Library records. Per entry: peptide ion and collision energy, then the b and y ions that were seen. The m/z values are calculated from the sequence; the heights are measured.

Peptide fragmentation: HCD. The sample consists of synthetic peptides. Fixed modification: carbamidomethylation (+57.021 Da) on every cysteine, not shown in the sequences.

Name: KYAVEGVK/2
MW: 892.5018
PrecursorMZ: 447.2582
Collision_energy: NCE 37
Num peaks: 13
147.113 999 y1
246.181 250 y2
292.166 83 b2
303.203 832 y3
363.203 83 b3
432.245 610 y4
462.271 83 b4
531.314 277 y5
591.314 111 b5
602.351 721 y6
648.335 166 b6
747.404 83 b7
765.414 555 y7

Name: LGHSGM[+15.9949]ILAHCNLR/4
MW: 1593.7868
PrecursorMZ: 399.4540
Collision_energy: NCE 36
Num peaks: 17
175.119 220 y1
288.203 80 y2
300.134 20 b6²⁺
308.172 70 b3
350.171 739 y5²⁺
385.690 230 y6²⁺
402.246 230 y3
442.232 100 y7²⁺
452.225 70 b5
498.774 50 y8²⁺
562.277 999 y4
599.261 160 b6
699.336 509 y5
712.345 50 b7
770.373 639 y6
883.457 240 y7
996.541 50 y8

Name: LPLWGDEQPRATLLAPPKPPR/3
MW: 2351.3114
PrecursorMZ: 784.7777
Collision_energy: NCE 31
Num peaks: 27
175.119 57 y1
211.144 482 b2
272.172 23 y2
297.690 34 y5²⁺
324.228 126 b3
346.216 230 y6²⁺
369.224 69 y3
381.735 11 y7²⁺
510.307 46 b4
594.372 69 y5
682.356 23 b6
682.852 46 b12²⁺
691.425 253 y6
707.438 103 y13²⁺
739.394 57 b13²⁺
762.462 57 y7
771.467 80 y14²⁺
831.454 23 b15²⁺
835.989 264 y15²⁺
875.546 34 y8
893.502 92 y16²⁺
922.013 700 y17²⁺
1015.053 999 y18²⁺
1071.595 494 y19²⁺
1120.121 126 y20²⁺
1160.715 11 y11
1661.901 34 b15

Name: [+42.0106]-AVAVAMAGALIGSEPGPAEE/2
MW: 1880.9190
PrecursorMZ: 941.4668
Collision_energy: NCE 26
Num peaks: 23
213.123 10 b2
277.103 30 y2
284.160 70 b3
383.229 100 b4
445.193 70 y4
454.266 220 b5
502.214 20 y5
585.307 190 b6
599.267 999 y6
656.344 180 b7
713.365 200 b8
728.310 50 y7
784.402 460 b9
815.342 30 y8
872.363 120 y9
897.486 390 b10
985.447 90 y10
1010.570 250 b11
1067.592 80 b12
1098.531 30 y11
1169.568 10 y12
1226.590 50 y13
1297.627 10 y14

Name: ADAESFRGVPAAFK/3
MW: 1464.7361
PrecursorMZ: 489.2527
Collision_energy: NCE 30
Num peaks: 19
147.113 190 y1
187.071 320 b2
258.108 50 b3
267.158 40 y5²⁺
294.181 200 y2
365.218 70 y3
436.255 20 y4
496.787 40 y9²⁺
515.751 10 b10²⁺
533.308 210 y5
540.303 330 y10²⁺
604.825 290 y11²⁺
632.377 20 y6
640.343 999 y12²⁺
697.857 599 y13²⁺
834.374 40 b8
1030.495 30 b10
1079.600 20 y10
1101.532 90 b11

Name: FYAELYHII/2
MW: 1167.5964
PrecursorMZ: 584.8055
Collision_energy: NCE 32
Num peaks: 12
132.102 40 y1
245.186 120 y2
311.139 799 b2
382.176 150 b3
382.245 849 y3
545.308 300 y4
624.303 40 b5
658.392 220 y5
787.435 260 y6
858.472 999 y7
924.425 40 b7
1021.535 220 y8

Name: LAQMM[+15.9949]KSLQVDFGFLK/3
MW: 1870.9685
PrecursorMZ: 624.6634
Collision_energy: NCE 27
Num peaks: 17
147.113 500 y1
185.128 633 b2
260.197 100 y2
313.187 166 b3
444.228 67 b4
464.287 100 y4
533.800 67 y9²⁺
611.355 366 y5
714.881 300 y12²⁺
726.382 566 y6
780.402 999 y13²⁺
806.390 200 b7
825.451 500 y7
844.431 599 y14²⁺
879.950 666 y15²⁺
953.509 366 y8
1153.625 100 y10

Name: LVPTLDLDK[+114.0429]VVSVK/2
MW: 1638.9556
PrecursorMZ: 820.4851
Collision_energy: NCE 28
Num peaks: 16
147.113 20 y1
213.160 30 b2
246.181 10 y2
333.213 40 y3
432.282 20 y4
615.359 20 y10²⁺
665.882 10 y11²⁺
714.409 999 y12²⁺
763.943 30 y13²⁺
773.488 20 y6
888.515 20 y7
1001.599 30 y8
1116.626 60 y9
1229.710 40 y10
1330.758 20 y11
1427.810 80 y12

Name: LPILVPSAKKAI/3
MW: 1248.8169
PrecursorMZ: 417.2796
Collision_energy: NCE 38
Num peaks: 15
132.102 70 y1
203.139 40 y2
211.144 999 b2
309.203 10 y6²⁺
324.228 789 b3
331.234 270 y3
357.729 559 y7²⁺
407.263 50 y8²⁺
437.312 60 b4
459.329 150 y4
530.366 110 y5
617.398 210 y6
714.451 500 y7
813.519 100 y8
926.603 40 y9

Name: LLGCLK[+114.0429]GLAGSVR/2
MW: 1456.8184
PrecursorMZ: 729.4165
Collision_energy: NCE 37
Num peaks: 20
175.119 160 y1
227.175 150 b2
274.187 50 y2
284.197 70 b3
361.219 40 y3
418.241 200 y4
444.228 60 b4
451.264 30 y8²⁺
489.278 260 y5
507.806 30 y9²⁺
587.822 40 y10²⁺
602.362 100 y6
616.332 40 y11²⁺
642.361 30 b12²⁺
659.383 999 y7
799.449 30 b6
901.521 539 y8
1014.605 290 y9
1174.636 100 y10
1231.658 440 y11

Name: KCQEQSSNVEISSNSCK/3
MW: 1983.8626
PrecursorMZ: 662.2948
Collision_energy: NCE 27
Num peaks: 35
147.113 30 y1
289.133 30 b2
307.143 60 y2
337.650 30 b5²⁺
341.645 40 y6²⁺
381.166 50 b6²⁺
394.175 50 y3
398.187 90 y7²⁺
417.191 50 b3
462.708 10 y8²⁺
481.703 130 b8²⁺
508.218 110 y4
512.242 30 y9²⁺
531.238 460 b9²⁺
546.234 80 b4
595.250 280 y5
595.759 160 b10²⁺
652.301 30 b11²⁺
656.296 20 y12²⁺
674.293 130 b5
682.282 999 y6
695.817 20 b12²⁺
761.325 90 b6
795.367 759 y7
796.354 230 b14²⁺
848.357 110 b7
924.409 729 y8
962.400 370 b8
1023.478 110 y9
1061.468 150 b9
1137.521 40 y10
1190.511 270 b10
1224.552 20 y11
1303.595 20 b11
1311.584 10 y12

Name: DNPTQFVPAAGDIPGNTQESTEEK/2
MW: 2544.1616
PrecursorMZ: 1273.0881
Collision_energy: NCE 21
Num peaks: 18
556.236 73 b5
593.278 49 y5
703.305 244 b6
722.320 24 y6
802.373 999 b7
872.405 24 y17²⁺
970.463 49 b9
1041.500 122 b10
1158.553 195 y22²⁺
1213.548 24 b12
1219.544 536 y11
1326.632 244 b13
1332.628 49 y12
1504.676 97 y14
1575.713 49 y15
1743.803 682 y17
1842.872 49 y18
1989.940 24 y19